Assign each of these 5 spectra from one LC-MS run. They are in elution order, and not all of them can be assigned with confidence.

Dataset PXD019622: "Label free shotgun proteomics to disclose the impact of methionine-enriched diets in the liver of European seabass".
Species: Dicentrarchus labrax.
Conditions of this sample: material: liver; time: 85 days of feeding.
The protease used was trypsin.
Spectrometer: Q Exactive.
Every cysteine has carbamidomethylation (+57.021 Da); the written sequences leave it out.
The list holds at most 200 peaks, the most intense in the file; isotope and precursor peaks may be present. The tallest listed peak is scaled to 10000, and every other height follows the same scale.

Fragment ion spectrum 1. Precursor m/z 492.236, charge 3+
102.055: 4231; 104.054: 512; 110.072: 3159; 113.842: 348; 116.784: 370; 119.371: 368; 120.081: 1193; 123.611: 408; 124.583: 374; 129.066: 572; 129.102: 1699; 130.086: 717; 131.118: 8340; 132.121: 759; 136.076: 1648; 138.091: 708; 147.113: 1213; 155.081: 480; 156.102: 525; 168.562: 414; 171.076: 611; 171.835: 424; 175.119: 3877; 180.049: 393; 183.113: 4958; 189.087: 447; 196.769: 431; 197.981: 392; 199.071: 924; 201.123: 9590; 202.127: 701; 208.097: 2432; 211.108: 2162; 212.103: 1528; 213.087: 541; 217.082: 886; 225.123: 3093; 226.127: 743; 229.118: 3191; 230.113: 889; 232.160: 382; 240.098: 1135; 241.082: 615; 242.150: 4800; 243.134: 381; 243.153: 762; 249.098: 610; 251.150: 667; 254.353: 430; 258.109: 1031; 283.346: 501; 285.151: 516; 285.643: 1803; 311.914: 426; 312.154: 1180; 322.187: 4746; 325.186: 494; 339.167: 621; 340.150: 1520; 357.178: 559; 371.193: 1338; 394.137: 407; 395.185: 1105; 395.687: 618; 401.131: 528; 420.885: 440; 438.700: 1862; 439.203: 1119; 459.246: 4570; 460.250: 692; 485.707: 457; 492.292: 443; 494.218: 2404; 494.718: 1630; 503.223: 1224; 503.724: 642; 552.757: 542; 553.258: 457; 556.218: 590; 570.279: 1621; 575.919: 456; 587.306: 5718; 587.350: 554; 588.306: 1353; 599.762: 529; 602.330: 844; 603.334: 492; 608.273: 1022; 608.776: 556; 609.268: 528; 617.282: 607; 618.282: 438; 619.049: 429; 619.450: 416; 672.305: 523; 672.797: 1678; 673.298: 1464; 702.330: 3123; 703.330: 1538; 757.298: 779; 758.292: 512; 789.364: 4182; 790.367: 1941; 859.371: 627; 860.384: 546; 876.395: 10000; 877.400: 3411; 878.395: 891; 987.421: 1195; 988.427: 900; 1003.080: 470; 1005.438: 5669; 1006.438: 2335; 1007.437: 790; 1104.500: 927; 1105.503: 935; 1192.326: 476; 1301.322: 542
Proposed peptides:
  LQEVESSDQHFR: almost certain, 99%
Explained intensity: 71% | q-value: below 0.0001
Annotated peaks: y7 at 876.395, internal-EV-CO at 201.123, y4 at 587.306, y8 at 1005.438, b2 at 242.150, y2 at 322.187, y3 at 459.246, E immonium at 102.055, y6 at 789.364, y1 at 175.119, y7 isotope at 877.400, internal-EV at 229.118, H immonium at 110.072, y5 at 702.330, b2-NH3 at 225.123, y8-H2O++ at 494.218, y8 isotope at 1006.438, internal-EV-H2O at 211.108, y6 isotope at 790.367, y7++ at 438.700, y4-NH3++ at 285.643, y11-NH3++ at 672.797, y8-H2O++ isotope at 494.718, y4-NH3 at 570.279, y5 isotope at 703.330, y11-NH3++ isotope at 673.298, y4 isotope at 588.306, b3 at 371.193, y8++ at 503.223, y8-H2O at 987.421, F immonium at 120.081, internal-QE-H2O at 240.098, y7++ isotope at 439.203, y6++ at 395.185, internal-QE at 258.109, y10-H2O++ at 608.273, y9 isotope at 1105.503, y9 at 1104.500, internal-ES-H2O at 199.071, y8-H2O isotope at 988.427, y7 2nd isotope at 878.395, internal-QE-CO at 230.113, internal-ES at 217.082, y8 2nd isotope at 1007.437, b2 isotope at 243.153, b2-NH3 isotope at 226.127, internal-EV-CO isotope at 202.127, y3 isotope at 460.250, y8++ isotope at 503.724, y7-NH3 at 859.371, internal-QEV-H2O at 339.167, y6++ isotope at 395.687, y10++ at 617.282, internal-QEV at 357.178, y10-H2O++ isotope at 608.776, y9++ at 552.757, y11-H2O++ at 672.305, y9++ isotope at 553.258, internal-ES-CO at 189.087

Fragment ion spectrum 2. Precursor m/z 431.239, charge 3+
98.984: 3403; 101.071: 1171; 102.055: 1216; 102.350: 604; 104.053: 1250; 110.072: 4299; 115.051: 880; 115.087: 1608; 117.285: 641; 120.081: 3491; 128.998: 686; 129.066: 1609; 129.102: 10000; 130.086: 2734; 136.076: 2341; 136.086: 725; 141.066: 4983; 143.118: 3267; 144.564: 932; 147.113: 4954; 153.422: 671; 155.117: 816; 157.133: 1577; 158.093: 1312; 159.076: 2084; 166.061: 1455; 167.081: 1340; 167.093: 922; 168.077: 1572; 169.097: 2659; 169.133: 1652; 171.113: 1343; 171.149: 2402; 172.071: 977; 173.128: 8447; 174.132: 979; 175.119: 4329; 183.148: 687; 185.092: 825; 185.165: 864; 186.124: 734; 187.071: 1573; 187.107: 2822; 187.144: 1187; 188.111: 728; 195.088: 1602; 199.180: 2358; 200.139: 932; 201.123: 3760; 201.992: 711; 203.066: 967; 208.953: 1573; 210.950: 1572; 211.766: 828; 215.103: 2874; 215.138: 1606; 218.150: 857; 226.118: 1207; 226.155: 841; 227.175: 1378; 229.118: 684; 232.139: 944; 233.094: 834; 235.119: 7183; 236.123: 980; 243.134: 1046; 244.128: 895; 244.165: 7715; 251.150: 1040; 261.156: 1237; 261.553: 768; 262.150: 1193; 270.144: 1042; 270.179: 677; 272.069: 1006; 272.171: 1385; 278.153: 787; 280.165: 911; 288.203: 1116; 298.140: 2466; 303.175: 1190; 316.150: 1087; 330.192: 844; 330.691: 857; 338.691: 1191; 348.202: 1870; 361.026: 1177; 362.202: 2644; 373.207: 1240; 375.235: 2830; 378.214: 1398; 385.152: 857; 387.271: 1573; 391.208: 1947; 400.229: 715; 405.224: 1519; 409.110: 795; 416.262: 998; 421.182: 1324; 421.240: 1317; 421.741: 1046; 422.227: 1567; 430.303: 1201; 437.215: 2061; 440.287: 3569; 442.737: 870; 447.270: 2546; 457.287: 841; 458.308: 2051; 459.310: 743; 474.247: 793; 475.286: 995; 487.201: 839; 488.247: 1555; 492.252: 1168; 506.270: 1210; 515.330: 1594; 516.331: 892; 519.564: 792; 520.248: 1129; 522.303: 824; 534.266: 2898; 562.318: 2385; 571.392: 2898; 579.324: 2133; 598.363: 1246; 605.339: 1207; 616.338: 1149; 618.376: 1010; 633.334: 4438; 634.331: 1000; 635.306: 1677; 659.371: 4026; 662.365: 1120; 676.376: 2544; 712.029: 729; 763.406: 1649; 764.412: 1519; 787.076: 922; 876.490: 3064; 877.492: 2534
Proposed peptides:
  ADPHLVPSITNK: almost certain, 99%
Explained intensity: 20% | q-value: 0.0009
Annotated peaks: y1-H2O at 129.102, y1 at 147.113, b6 at 633.334, H immonium at 110.072, y6 at 659.371, b5 at 534.266, y1-NH3 at 130.086, y3 at 362.202, y5 at 562.318, a2 at 159.076, b2 at 187.071, b4 at 421.182, y2 at 261.156, a5 at 506.270, a6 at 605.339, y4 at 475.286, y2-NH3 at 244.128, y6++ at 330.192

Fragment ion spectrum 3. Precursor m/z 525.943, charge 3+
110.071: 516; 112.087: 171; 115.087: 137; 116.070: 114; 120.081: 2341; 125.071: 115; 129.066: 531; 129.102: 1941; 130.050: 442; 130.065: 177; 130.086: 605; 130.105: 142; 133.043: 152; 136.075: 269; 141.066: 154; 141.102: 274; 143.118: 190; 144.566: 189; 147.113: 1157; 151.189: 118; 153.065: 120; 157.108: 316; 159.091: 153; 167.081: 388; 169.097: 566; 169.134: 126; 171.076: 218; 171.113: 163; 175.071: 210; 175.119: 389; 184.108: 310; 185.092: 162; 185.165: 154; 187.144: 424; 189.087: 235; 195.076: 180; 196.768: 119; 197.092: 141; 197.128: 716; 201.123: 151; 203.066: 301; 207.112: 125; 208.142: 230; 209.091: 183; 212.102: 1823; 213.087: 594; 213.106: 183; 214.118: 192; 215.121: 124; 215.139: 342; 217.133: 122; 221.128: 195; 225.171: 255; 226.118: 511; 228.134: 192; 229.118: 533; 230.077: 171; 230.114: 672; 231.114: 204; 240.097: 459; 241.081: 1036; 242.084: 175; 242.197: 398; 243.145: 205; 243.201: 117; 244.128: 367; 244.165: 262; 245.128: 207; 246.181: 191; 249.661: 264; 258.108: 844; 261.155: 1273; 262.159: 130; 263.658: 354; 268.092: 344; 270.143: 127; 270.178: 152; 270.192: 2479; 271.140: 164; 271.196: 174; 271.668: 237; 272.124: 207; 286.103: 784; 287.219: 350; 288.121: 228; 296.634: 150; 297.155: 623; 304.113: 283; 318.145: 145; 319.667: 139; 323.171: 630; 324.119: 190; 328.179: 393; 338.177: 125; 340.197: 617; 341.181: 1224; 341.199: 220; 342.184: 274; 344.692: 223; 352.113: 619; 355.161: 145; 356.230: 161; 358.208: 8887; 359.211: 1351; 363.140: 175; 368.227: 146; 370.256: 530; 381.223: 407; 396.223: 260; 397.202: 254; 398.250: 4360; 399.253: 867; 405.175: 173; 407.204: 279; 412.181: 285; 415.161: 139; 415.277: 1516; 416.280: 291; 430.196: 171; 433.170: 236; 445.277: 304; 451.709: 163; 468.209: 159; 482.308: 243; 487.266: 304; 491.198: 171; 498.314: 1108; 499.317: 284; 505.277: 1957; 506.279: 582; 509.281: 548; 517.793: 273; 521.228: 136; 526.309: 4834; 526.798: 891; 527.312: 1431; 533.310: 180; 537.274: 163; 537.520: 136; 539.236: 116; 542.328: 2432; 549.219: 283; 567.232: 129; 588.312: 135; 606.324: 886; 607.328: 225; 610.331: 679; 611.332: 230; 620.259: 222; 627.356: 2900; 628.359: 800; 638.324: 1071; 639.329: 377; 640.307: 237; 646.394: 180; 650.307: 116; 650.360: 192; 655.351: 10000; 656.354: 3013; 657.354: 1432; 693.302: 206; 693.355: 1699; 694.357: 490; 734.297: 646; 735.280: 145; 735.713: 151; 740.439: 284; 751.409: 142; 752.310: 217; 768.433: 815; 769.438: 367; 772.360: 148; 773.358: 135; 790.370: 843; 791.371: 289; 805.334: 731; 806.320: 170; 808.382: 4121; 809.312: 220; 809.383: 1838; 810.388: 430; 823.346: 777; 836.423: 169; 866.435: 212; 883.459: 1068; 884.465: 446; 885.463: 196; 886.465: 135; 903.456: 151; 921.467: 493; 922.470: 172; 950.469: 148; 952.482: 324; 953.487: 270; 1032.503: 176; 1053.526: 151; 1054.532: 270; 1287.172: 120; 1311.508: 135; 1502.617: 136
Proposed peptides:
  RLQQEIDSTFPNK: almost certain, 99%
Explained intensity: 65% | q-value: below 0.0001
Annotated peaks: b5 at 655.351, y3 at 358.208, b3 at 398.250, y7 at 808.382, b5 isotope at 656.354, a5 at 627.356, b2 at 270.192, F immonium at 120.081, y4 at 505.277, y1-H2O at 129.102, y7 isotope at 809.383, internal-PN at 212.102, y6 at 693.355, b5 2nd isotope at 657.354, y3 isotope at 359.211, y2 at 261.155, y3-NH3 at 341.181, y1 at 147.113, b5-NH3 at 638.324, b7 at 883.459, y5 at 606.324, b3 isotope at 399.253, internal-QE at 258.108, y7-H2O at 790.370, b6 at 768.433, a5 isotope at 628.359, internal-DST-H2O at 286.103, internal-QE-CO at 230.114, y3-H2O at 340.197, y1-NH3 at 130.086, y4 isotope at 506.279, b4-NH3 at 509.281, internal-ID at 229.118, a3 at 370.256, y8 at 921.467, y6 isotope at 694.357, internal-QE-H2O at 240.097, b7 isotope at 884.465, y7 2nd isotope at 810.388, b3-NH3 at 381.223, a2 at 242.197, b5++ at 328.179, b5-NH3 isotope at 639.329, y2-NH3 at 244.128, b6 isotope at 769.438, b4++ at 263.658, b8-H2O at 952.482, internal-PN-CO at 184.108, y4-H2O at 487.266, internal-DS at 203.066, y7-H2O isotope at 791.371, a6 at 740.439, internal-DST at 304.113, y3-NH3 isotope at 342.184, b8-H2O isotope at 953.487, internal-ST at 189.087, y5 isotope at 607.328, y3-H2O isotope at 341.199, internal-ST-H2O at 171.076, b7-NH3 at 866.435, internal-DS-CO at 175.071, internal-FP at 245.128, y2-H2O at 243.145, b7 2nd isotope at 885.463, internal-PN isotope at 213.106, y9-H2O at 1032.503, b2 isotope at 271.196, y8 isotope at 922.470, R-NH3 immonium at 112.087, b9-H2O at 1053.526, y8-H2O at 903.456, internal-ID-CO at 201.123, b6-NH3 at 751.409, b5-NH3++ at 319.667, b7 3rd isotope at 886.465, y5-H2O at 588.312, y2 isotope at 262.159, y6-H2O++ at 338.177, internal-FP-CO at 217.133, a2 isotope at 243.201

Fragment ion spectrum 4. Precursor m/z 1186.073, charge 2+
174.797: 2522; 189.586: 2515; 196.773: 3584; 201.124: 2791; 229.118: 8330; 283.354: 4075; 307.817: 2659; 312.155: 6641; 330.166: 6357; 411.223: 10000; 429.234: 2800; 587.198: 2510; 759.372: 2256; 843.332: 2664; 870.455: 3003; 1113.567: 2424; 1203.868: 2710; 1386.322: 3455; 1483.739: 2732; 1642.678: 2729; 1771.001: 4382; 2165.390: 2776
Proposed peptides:
  VETVKPDTPEKEEDDIDIDAI: about even, 60%
Annotated peaks: b4-H2O at 411.223, b2 at 229.118, b3-H2O at 312.155, b3 at 330.166, b8 at 870.455, b4 at 429.234, a2 at 201.124

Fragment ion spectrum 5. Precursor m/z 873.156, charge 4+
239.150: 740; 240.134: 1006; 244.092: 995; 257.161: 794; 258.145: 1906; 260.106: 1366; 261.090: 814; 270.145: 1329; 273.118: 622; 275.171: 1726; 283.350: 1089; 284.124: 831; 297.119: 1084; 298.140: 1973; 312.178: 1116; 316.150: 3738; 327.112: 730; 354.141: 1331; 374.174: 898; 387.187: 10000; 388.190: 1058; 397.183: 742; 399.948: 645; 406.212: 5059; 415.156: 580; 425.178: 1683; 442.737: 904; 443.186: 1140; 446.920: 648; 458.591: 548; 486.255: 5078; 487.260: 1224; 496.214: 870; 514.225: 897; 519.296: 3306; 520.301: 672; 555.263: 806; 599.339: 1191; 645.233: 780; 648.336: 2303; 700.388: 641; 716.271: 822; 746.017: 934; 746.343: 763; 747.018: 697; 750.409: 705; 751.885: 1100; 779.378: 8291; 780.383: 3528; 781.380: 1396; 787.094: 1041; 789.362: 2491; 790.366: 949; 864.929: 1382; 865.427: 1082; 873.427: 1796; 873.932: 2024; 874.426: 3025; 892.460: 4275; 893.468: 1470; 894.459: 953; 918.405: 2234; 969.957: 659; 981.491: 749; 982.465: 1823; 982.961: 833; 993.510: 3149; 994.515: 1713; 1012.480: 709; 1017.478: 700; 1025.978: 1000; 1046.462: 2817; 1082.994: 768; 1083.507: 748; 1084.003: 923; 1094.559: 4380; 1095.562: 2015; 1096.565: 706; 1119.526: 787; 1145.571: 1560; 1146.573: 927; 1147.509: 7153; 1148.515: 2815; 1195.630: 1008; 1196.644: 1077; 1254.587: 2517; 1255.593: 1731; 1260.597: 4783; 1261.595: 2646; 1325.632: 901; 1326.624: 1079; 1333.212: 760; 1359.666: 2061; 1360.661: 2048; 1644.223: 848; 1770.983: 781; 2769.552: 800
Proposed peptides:
  ENAGAAEKPITIHSTPEGCSNACTTIMEIMQK: almost certain, 99%
Explained intensity: 48% | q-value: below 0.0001
Annotated peaks: y6 at 779.378, y3 at 406.212, y9 at 1094.559, y7 at 892.460, y6 isotope at 780.383, y4 at 519.296, y8 at 993.510, y10 at 1254.587, y5 at 648.336, y9 isotope at 1095.562, y2-NH3 at 258.145, b19++ at 982.465, y10 isotope at 1255.593, y2 at 275.171, y8 isotope at 994.515, b5-H2O at 425.178, y7 isotope at 893.468, y6 2nd isotope at 781.380, b17-H2O++ at 864.929, internal-MQ at 260.106, b4-H2O at 354.141, internal-IMEI at 487.260, b5 at 443.186, b15-H2O++ at 751.885, b3-H2O at 297.119, b17-H2O++ isotope at 865.427, y11 isotope at 1326.624, b12 isotope at 1196.644, b12 at 1195.630, b20++ at 1025.978, b2 at 244.092, b22+++ at 746.017, y11 at 1325.632, internal-IME at 374.174, b6 at 514.225, b6-H2O at 496.214, b19++ isotope at 982.961, internal-PEG at 284.124, internal-ME at 261.090, y2-H2O at 257.161, internal-PEGCSN at 645.233, b21++ at 1082.994, b10 at 981.491, y9 2nd isotope at 1096.565, y4 isotope at 520.301, internal-SNA at 273.118